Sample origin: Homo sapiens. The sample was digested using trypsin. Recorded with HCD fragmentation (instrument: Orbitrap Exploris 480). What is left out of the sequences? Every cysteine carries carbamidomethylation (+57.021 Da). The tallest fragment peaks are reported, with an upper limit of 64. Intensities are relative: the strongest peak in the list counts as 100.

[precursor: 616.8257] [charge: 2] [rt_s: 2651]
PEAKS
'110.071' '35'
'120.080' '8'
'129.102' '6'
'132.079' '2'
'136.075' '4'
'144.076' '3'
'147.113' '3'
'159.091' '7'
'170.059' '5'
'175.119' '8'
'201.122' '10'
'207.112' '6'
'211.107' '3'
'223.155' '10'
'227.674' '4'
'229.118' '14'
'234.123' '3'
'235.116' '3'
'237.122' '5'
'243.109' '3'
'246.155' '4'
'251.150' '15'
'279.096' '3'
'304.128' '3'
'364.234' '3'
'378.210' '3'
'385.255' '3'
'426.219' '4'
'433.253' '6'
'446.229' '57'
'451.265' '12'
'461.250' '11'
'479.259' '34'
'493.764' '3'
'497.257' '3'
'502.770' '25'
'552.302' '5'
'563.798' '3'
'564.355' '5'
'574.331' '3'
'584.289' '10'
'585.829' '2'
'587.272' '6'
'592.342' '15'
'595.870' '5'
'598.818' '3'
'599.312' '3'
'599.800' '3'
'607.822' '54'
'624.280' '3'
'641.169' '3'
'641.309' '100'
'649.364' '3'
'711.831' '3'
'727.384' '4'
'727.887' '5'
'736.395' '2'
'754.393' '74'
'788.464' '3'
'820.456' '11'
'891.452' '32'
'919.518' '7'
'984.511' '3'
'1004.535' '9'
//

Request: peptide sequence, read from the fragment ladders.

Converting the precursor at m/z 616.8257 (2+) to neutral mass gives 1231.637 Da.

From the C-terminus, the y series, with water plus one proton (19.018) as its origin:
y1 175.119: +156.101 = R
y3 426.219: +251.100 = a gap, perhaps H + N
y4 497.257: +71.038 = A
y5 584.289: +87.032 = S
y6 641.309: +57.020 = G
y7 754.393: +113.084 = L/I
y8 891.452: +137.059 = H
y9 1004.535: +113.083 = L/I
Spacing between the final y ion and MH+: 228.11 = a gap, perhaps D + L/I, or E + V, or M + P

b ladder as read from the N-terminus, with a proton (1.007) as the base:
b2 229.118: +228.111 = a gap, perhaps D + L/I, or E + V, or M + P
b4 479.259: +250.141 = a gap, perhaps H + L/I
b5 592.342: +113.083 = L/I
b6 649.364: +57.022 = G
b7 736.395: +87.031 = S

These singly charged ions give only part of the sequence: [gap 228.111]LHLGSA[gap 251.100]R. Mass does not tell L from I, so L stands for either.

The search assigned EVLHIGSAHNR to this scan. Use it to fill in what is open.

Gap 228.111 -> EV (228.111)
Gap 251.100 -> HN (251.102)
The whole peptide comes to 1231.642 Da, against 1231.637 measured.

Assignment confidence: firm, 99%
Peak identities: y6+ (641.31), y7+ (754.39), y8++ (446.23), precursor-H2O++ (607.82), H immonium (110.07), b4+ (479.26), y8+ (891.45), y9++ (502.77), LH internal (251.15), b5+ (592.34), b2+ (229.12), a4+ (451.27), b4-H2O+ (461.25), a2+ (201.12), y5+ (584.29), LH-CO internal (223.16), y9+ (1004.54), y1+ (175.12), y10++ (552.30), y3+ (426.22), b6+ (649.36), b5-H2O+ (574.33), y4+ (497.26), b2-H2O+ (211.11), LHI internal (364.23), y9-H2O++ (493.76), y6-NH3+ (624.28), b7+ (736.40)